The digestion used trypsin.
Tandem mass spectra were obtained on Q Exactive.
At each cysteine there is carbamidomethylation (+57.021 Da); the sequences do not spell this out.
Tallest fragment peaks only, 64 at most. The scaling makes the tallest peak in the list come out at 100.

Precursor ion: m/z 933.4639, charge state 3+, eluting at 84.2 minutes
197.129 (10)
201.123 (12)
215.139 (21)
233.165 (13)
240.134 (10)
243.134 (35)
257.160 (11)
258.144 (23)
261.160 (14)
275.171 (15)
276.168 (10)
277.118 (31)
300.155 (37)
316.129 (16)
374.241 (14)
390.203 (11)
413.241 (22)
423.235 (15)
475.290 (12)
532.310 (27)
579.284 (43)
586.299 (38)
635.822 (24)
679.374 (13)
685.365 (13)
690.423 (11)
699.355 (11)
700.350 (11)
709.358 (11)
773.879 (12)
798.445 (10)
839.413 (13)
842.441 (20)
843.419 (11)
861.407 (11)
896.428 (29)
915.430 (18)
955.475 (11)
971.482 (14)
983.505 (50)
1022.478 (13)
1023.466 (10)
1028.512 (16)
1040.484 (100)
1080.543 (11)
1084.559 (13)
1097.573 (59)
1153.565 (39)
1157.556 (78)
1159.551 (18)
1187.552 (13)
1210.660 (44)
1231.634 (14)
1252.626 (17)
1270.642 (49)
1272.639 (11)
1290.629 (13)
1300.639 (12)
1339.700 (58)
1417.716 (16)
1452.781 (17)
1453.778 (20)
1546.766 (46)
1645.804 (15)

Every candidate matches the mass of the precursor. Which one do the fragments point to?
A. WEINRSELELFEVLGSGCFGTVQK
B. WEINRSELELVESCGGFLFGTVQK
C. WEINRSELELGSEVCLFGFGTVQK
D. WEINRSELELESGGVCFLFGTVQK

A

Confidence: near certain, 99%
Fragment annotation:
m/z 275.171: y2 +QK
m/z 374.241: y3 +V
m/z 475.290: y4 +T
m/z 532.310: y5 +G
m/z 679.374: y6 +F
m/z 839.413: y7 +C
m/z 896.428: y8 +G
m/z 1040.484: y10 +GS
m/z 1153.565: y11 +L
m/z 1252.626: y12 +V
m/z 316.129: b2 +WE
m/z 699.355: b5 +INR
m/z 915.430: b7 +SE
m/z 1028.512: b8 +L
m/z 1157.556: b9 +E
m/z 579.284: b9++
m/z 1270.642: b10 +L
m/z 635.822: b10++
m/z 1417.716: b11 +F
m/z 709.358: b11++
m/z 1546.766: b12 +E
m/z 773.879: b12++
m/z 1645.804: b13 +V
m/z 257.160: y2-H2O
m/z 258.144: y2-NH3
m/z 1022.478: y10-H2O
m/z 1023.466: y10-NH3
m/z 700.350: b11-H2O++
m/z 971.482: b17-H2O++
m/z 201.123: int(TV)
m/z 215.139: int(EI-CO)
m/z 233.165: int(LF-CO)
m/z 243.134: int(EI)
m/z 261.160: int(LF)
m/z 277.118: int(FE)
m/z 390.203: int(ELF)
Apparently also in the isolation window: GLELLELNGQLVYFTR (2+, m/z 933.01): y2 276.168, b3 300.155, b4 413.241, y3 423.235, y4 586.299, y5 685.365, y6 798.445, y9 1097.573, y10 1210.660, y11 1339.700, y12 1452.781